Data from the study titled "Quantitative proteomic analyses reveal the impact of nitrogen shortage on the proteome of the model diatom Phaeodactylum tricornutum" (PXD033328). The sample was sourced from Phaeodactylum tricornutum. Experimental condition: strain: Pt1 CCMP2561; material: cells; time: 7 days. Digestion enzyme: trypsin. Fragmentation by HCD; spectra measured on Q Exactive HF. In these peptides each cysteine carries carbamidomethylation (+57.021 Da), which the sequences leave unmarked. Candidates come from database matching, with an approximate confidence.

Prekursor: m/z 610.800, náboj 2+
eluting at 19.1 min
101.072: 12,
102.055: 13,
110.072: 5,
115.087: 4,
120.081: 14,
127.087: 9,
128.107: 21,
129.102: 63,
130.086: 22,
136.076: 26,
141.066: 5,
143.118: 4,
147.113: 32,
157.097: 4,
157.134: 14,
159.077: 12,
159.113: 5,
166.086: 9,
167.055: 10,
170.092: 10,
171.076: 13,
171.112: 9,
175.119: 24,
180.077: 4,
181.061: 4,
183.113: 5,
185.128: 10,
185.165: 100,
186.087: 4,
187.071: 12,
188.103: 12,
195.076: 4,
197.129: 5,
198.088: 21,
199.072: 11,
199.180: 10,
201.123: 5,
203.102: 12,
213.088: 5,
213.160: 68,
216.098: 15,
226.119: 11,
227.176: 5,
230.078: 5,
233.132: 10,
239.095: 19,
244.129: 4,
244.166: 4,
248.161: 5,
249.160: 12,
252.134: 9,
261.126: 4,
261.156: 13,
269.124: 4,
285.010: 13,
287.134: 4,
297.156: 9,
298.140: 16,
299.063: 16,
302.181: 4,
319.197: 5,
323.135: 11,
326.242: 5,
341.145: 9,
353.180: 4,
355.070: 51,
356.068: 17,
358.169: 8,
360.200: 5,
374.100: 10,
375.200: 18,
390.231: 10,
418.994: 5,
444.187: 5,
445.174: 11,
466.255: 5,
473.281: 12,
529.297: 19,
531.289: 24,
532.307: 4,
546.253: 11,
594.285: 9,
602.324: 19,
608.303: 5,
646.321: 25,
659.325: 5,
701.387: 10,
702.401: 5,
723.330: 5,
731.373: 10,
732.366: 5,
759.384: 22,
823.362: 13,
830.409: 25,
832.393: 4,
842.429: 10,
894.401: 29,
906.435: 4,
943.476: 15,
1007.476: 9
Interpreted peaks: y1 +K 147.113, y2 +N 261.156, y3 +N 375.200, y5 +GV 531.289, y6 +D 646.321, y8 +M(ox)L 906.435, b2 +QS 216.098, y1-H2O 129.102, y1-NH3 130.086, y2-NH3 244.129, y3-NH3 358.169, b2-H2O 198.088, b2-NH3 199.072, b3-H2O 297.156, b3-NH3 298.140, b4-H2O 444.187, b4-NH3 445.174, a1 101.072, a2 188.103
ID: QSVM(ox)LDGVNNK
Probability correct: 99%
Modifications: oxidation on M4
Chemical formula: C49H85N15O19S
Intensity explained: 25%
Cleavages seen: 7 of 10
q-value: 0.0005
From protein: t-SNARE coiled-coil homology domain-containing protein (PHATRDRAFT_44804, B7FVP9)
Protein's organism: Phaeodactylum tricornutum
Measured neutral mass: 1219.585 Da
Order taken from the database: Q1-S2, M4-L5, G7-V8